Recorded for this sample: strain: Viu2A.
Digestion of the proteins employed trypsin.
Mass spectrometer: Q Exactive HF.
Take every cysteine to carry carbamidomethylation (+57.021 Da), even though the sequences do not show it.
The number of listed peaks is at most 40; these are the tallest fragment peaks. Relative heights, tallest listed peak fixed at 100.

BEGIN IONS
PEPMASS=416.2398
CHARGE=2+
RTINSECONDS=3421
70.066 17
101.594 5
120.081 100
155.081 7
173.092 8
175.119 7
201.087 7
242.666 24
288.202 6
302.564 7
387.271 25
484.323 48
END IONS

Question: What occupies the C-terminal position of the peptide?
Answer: The residue is arginine (R).

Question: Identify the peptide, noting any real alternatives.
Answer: EAFPVIR
Estimated probability: 99%
Alternative assignments: n/a

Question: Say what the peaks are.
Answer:
P immonium	70.066
F immonium	120.081
a2+	173.092
y1+	175.119
b2+	201.087
y4++	242.666
y2+	288.202
y3+	387.271
y4+	484.323

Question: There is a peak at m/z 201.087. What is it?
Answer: The peak at m/z 201.087 belongs to b2+, i.e. the first 2 residues (EA), charge 1+.

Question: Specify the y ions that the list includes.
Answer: y1, y2, y3 and y4.

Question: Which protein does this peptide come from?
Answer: Phenylacetate-coenzyme A ligase (paaF, A0A2T7WNG3, Microbacterium testaceum), residues 301 to 307 (other genes whose proteins hold it: 4).

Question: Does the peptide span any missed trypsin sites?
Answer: Zero.